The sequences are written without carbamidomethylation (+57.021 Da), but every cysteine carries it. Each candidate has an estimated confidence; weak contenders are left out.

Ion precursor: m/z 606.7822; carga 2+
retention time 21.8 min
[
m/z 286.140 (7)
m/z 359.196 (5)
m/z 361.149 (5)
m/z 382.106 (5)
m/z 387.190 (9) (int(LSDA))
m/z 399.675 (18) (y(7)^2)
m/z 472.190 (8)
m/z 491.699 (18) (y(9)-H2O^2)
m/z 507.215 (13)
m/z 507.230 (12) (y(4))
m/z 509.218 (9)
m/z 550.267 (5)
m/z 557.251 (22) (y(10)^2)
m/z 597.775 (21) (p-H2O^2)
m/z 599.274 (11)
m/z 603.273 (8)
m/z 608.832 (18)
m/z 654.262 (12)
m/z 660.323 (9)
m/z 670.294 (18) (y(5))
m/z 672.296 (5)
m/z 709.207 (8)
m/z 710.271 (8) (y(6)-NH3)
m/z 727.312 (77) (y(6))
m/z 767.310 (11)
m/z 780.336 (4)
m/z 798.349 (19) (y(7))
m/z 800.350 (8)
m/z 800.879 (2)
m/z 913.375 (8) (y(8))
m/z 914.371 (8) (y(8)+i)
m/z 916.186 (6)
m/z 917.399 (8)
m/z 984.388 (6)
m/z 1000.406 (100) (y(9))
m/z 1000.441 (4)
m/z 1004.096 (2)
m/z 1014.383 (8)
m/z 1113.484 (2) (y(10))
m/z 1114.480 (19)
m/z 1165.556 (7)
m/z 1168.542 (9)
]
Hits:
#1 VLSDAGYCQ[Deamidated]AK [good, 95%]
Monoisotopic mass: 1211.5492 Da
Intensity explained: 61%
Bond coverage: 7 of 10
Source protein: Elongation factor Tu (tuf, A5FIJ9)
Order not shown by the fragments: C8-K11

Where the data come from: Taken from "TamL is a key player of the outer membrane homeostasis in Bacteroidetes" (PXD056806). The sample was obtained from Flavobacterium johnsoniae. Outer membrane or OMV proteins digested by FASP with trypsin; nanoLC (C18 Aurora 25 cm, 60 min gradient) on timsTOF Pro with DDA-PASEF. Recorded for this sample: medium: CYE medium. For digestion, trypsin was used. Instrument of acquisition: timsTOF Pro.